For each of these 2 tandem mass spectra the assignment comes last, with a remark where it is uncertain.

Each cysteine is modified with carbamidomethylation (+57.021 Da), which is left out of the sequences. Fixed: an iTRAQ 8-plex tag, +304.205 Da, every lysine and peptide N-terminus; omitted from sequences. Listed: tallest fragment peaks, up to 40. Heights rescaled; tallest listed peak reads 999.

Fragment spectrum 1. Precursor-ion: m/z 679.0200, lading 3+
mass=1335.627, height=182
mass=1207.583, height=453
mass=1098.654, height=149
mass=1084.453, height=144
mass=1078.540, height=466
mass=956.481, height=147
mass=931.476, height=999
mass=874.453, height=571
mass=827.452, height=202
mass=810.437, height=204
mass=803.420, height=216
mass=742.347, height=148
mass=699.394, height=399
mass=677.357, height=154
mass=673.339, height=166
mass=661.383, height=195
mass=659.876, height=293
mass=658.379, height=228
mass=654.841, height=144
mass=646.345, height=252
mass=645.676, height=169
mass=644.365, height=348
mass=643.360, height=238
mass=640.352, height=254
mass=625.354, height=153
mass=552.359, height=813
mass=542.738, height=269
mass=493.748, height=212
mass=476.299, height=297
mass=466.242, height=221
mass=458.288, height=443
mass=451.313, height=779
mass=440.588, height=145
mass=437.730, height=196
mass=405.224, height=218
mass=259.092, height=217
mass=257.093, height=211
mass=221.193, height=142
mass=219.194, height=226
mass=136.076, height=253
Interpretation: TFSYAGFEQM[Oxidation]TK with an M+1 precursor (prob. 99%)
Assigned peaks: 931.48 is b6 | 552.36 is y2 | 451.31 is y1 | 874.45 is b5 | 1078.54 is b7 | 1207.58 is b8 | 699.39 is y3 | 640.35 is b3 | 136.08 is imm. Y | 405.22 is y4-H2O 2+ | 803.42 is b4 | 827.45 is y4 | 1335.63 is b9

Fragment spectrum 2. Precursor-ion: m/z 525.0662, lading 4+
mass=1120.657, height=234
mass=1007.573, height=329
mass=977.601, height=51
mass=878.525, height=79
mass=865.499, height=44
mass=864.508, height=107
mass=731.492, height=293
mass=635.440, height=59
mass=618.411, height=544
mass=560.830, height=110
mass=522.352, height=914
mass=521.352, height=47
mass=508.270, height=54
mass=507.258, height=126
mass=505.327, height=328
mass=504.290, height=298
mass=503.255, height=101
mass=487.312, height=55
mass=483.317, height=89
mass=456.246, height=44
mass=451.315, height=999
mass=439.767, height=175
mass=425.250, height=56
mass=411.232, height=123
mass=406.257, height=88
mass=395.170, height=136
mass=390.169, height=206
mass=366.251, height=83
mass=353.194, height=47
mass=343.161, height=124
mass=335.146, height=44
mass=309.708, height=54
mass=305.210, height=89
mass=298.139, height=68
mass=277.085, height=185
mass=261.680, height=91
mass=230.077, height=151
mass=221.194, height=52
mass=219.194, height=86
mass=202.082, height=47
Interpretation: TVLIM[Oxidation]ELIN[Deamidated]NIAK (prob. 50%); alternatively TVLIM[Oxidation]ELINN[Deamidated]IAK (prob. 40%)
Assigned peaks for the first candidate: 451.32 is y1 | 522.35 is y2 | 618.41 is b3 | 1007.57 is b6 | 505.33 is b2 | 731.49 is b4 | 1120.66 is b7 | 390.17 is internal-IM[Oxidation]E | 277.09 is internal-M[Oxidation]E | 230.08 is internal-N[Deamidated]N | 343.16 is internal-IN[Deamidated]N | 864.51 is y5 | 503.26 is internal-LIM[Oxidation]E | 261.68 is y2 2+ | 305.21 is tag ion | 406.26 is b1 | 878.53 is b5 | 635.44 is y3 | 487.31 is b2-H2O | 309.71 is y3-NH3 2+ | 977.60 is y6 | 202.08 is internal-N[Deamidated]N-CO | 456.25 is internal-LIN[Deamidated]N

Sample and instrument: Sample from Phaeodactylum tricornutum. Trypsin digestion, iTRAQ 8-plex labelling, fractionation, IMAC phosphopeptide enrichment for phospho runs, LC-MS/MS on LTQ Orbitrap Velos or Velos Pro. Enzymatic digestion was performed using trypsin. Run on LTQ Orbitrap Velos.